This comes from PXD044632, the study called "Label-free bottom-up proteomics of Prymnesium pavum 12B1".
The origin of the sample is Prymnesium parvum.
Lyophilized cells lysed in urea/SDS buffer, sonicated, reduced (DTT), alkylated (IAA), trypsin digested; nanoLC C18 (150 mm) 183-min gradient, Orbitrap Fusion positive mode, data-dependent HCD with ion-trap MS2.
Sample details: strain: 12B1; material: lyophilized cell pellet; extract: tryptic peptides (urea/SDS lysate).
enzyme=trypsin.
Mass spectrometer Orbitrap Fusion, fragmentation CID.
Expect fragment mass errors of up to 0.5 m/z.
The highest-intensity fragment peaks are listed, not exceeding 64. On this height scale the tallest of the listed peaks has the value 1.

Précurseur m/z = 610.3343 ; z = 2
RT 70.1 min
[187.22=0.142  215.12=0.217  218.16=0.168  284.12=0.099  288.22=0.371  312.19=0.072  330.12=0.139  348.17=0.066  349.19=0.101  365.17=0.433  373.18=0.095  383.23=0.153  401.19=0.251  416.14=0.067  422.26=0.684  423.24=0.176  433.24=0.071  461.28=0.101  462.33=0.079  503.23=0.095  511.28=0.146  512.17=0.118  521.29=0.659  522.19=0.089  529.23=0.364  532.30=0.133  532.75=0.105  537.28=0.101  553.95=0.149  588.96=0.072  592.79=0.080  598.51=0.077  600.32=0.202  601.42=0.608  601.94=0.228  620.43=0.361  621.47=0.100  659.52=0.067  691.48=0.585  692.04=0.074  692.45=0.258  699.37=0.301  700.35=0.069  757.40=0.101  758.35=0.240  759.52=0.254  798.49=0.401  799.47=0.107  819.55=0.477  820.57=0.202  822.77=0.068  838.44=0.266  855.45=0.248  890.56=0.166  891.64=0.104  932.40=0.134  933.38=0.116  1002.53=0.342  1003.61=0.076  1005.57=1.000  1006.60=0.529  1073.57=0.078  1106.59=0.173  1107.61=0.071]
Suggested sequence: ITDAQAVVGFAK
Confidence: high
Molecular formula: C55H90N14O17
Calculated monoisotopic mass: 1218.6608 Da
Mass error: -5.6 ppm
Bond coverage: 11 of 11
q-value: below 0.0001
Protein match: ATP-grasp domain-containing protein (AB1Y20_020128, A0AB34JWF2)
Organism: Prymnesium parvum
Neutral mass: 1218.654 Da
Order not fixed by the main ion series: none
Peak assignments:
y_2 +AK	218.16
y_3 +F	365.17
y_4 +G	422.26
y_5 +V	521.29
y_6 +V	620.43
y_7 +A	691.48
y_8 +Q	819.55
y_9 +A	890.56
y_10 +D	1005.57
y_11 +T	1106.59
y_11^2	553.95
b_2 +IT	215.12
b_3 +D	330.12
b_4 +A	401.19
b_5 +Q	529.23
b_6 +A	600.32
b_7 +V	699.37
b_8 +V	798.49
b_9 +G	855.45
b_10 +F	1002.53
b_11 +A	1073.57
y_3-17	348.17
b_3-18	312.19
b_4-18	383.23
b_5-18	511.28
b_9-17	838.44
a_2	187.22
a_4	373.18
y_10^2 or y_5-18	503.23
precursor-18^2	601.42
y_4 isotope	423.24
y_5 isotope	522.19
y_6 isotope	621.47
b_7 isotope	700.35
b_8 isotope	799.47
y_8 isotope	820.57
y_9 isotope	891.64
b_10 isotope	1003.61
y_10 isotope	1006.60
y_11 isotope	1107.61